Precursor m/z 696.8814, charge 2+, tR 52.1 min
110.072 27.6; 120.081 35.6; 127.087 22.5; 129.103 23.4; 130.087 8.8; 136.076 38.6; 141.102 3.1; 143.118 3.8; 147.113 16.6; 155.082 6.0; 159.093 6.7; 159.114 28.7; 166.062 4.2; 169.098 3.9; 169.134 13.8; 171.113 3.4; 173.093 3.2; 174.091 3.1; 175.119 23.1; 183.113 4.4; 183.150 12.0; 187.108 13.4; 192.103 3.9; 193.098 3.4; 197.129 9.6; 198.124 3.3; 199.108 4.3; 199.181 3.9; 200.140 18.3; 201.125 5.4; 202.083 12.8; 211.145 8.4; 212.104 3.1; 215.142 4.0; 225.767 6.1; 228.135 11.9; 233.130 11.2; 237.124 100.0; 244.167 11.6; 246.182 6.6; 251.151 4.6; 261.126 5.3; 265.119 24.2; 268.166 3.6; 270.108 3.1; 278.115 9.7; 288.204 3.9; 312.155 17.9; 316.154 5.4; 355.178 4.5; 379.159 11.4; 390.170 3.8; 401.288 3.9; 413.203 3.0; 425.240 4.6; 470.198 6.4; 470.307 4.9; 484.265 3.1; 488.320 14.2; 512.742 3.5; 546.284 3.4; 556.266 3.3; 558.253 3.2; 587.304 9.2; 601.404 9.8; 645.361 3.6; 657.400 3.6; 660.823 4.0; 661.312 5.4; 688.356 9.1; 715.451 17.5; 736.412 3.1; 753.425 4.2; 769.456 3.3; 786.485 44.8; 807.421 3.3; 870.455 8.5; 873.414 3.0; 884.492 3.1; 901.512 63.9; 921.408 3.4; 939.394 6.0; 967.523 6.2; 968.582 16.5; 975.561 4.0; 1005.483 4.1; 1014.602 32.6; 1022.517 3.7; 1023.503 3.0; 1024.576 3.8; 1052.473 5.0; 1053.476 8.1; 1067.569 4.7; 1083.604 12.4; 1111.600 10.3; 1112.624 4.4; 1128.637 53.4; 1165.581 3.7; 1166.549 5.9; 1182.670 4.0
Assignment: TYNLDANLSLLR
Confidence: high, 90%
Chemical formula: C61H101N17O20 | Calculated mass: 1391.7409 Da | Error: +5.3 ppm | Intensity explained: 47% | Bond coverage: 10 of 11 | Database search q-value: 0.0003
Fragment assignments: imm. Y 136.076 | y1 175.119 | internal LS-H2O 183.113 | internal NL-CO 200.140 | internal LS 201.125 | internal NL 228.135 | a2 237.124 | b2 265.119 | internal YN 278.115 | y2 288.204 | b3 379.159 | y3 401.288 | y4-H2O 470.307 | y4 488.320 | y5 601.404 | y6 715.451 | y7-NH3 769.456 | y7 786.485 | y8-NH3 884.492 | y8 901.512 | y9 1014.602 | y10 1128.637

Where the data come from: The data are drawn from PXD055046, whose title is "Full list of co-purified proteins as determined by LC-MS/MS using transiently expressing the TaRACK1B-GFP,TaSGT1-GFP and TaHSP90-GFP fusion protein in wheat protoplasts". This one is from Triticum aestivum. GFP-tagged wheat proteins TaRACK1B, TaSGT1 and TaHSP90 were transiently expressed in wheat protoplasts and immunoprecipitated to identify their co-purifying interacting proteins by LC-MS/MS. Each run holds the pull-down of one bait protein. Conditions of this sample: material: protoplasts; genotype: transient expression of TaSGT1-GFP; treatment: bait TaSGT1-GFP; time: 16 h after transfection; extract: immunoprecipitation eluate. Proteins were cut into peptides with trypsin. Tandem mass spectra were obtained by HCD.